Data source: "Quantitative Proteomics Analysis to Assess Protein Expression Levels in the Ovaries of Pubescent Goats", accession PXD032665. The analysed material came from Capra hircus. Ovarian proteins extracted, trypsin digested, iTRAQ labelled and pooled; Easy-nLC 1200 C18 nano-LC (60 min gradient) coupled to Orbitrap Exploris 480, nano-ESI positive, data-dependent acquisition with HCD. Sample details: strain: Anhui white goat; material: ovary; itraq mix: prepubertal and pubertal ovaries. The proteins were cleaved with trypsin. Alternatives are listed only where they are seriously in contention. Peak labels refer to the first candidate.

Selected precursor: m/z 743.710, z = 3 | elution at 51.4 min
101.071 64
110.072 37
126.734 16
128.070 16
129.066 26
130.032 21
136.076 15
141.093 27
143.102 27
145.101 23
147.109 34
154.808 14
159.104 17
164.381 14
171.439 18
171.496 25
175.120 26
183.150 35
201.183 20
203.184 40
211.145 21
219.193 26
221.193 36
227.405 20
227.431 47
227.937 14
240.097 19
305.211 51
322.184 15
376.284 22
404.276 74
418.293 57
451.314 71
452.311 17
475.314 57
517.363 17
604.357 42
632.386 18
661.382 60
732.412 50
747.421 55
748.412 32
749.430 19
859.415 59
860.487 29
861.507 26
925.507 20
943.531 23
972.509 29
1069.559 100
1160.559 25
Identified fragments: 175.12 = y1 | 322.18 = y2 | 859.42 = y6 | 972.51 = y7 | 1069.56 = y8 | 404.28 = b1 | 475.31 = b2 | 604.36 = b3 | 661.38 = b4 | 732.41 = b5 | 860.49 = b6 | 376.28 = a1 | 101.07 = imm. Q | 136.08 = imm. Y | 305.21 = intact tag
Call: [iTRAQ8plex]-VAEGAQQGDPLSC[Propionamide]YIFR
Estimated confidence: 70%
Other possibilities: none close
Neutral mass: 2228.108 Da